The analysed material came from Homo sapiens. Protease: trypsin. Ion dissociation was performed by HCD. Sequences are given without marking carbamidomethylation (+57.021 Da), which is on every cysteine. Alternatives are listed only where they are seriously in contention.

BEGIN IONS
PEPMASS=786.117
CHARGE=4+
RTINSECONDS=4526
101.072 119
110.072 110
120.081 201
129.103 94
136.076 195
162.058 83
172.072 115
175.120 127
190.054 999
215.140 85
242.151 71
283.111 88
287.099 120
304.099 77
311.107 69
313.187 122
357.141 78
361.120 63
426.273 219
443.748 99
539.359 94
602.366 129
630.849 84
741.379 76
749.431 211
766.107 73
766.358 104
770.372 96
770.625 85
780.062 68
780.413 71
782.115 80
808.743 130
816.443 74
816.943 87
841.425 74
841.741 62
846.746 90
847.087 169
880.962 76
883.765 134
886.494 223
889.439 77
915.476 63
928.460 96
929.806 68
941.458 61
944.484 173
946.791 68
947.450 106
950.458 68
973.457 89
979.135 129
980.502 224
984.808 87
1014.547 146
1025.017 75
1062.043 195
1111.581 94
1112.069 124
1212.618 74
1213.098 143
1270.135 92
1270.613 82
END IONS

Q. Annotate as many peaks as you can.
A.
175.120 → y1+ +R
602.366 → y5+
749.431 → y6+ +F
886.494 → y7+ +H
443.748 → y7++
1014.547 → y8+ +Q
630.849 → y10++ +FV
816.443 → y13++ +KQD
880.962 → y14++ +E
980.502 → y16++ +AQ
1062.043 → y17++ +Y
1111.581 → y18++ +V
741.379 → y18+++
1212.618 → y20++ +SD
808.743 → y20+++
846.746 → y21+++ +N
889.439 → y22+++ +Q
946.791 → y24+++ +GD
984.808 → y25+++ +N
190.054 → b1+ +[+42.0106]-M[+15.9949]
304.099 → b2+ +N
361.120 → b3+ +G
162.058 → a1+
172.072 → int(NG)
242.151 → int(QI)
287.099 → int(NGD)
101.072 → immonium Q
110.072 → immonium H
120.081 → immonium F
136.076 → immonium Y
816.943 → y13++ iso1
847.087 → y21+++ iso1

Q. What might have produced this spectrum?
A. [+42.0106]-M[+15.9949]NGDQNSDVYAQEKQDFVQHFSQIVR - confident, 99%